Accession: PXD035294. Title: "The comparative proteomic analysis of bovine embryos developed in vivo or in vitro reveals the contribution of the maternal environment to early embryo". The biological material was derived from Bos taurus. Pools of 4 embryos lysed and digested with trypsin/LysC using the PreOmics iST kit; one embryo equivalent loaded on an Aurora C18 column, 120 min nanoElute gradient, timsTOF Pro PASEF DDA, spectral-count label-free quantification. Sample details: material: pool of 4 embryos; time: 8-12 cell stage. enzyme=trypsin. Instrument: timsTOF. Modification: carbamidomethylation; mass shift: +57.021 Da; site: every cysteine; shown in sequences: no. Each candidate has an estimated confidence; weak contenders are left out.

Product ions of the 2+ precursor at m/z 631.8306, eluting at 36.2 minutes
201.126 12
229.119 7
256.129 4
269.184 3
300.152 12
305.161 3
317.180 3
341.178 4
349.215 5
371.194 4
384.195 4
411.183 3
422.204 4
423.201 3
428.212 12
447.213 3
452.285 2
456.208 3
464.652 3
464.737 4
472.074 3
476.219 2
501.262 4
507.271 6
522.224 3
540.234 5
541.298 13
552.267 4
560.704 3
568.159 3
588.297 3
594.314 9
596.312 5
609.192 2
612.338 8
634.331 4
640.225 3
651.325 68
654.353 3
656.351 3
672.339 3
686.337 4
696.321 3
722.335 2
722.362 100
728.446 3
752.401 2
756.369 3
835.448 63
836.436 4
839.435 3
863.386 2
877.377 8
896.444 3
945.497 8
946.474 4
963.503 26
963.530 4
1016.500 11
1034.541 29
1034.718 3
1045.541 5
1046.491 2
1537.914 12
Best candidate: DIAQLAGSASTTK
Estimated probability: 99%
Formula: C52H91N15O21 | Calculated mass: 1261.6514 Da | Precursor error: -3.8 ppm | Matched intensity: 69% | Bond coverage: 8 of 12 | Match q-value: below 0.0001 | Protein: DNA ligase (LIG1, A0A3S5ZPU0) | Protein's organism: Bos taurus | Neutral mass: 1261.647 Da
Labelled peaks: 201.13 a2, 229.12 b2, 300.15 b3, 349.22 y3, 411.18 b4-NH3, 428.21 b4, 507.27 y5, 541.30 b5, 594.31 y6, 612.34 b6, 651.33 y7, 722.36 y8, 835.45 y9, 896.44 b10-H2O, 945.50 y10-H2O, 946.47 y10-NH3, 963.50 y10, 1034.54 y11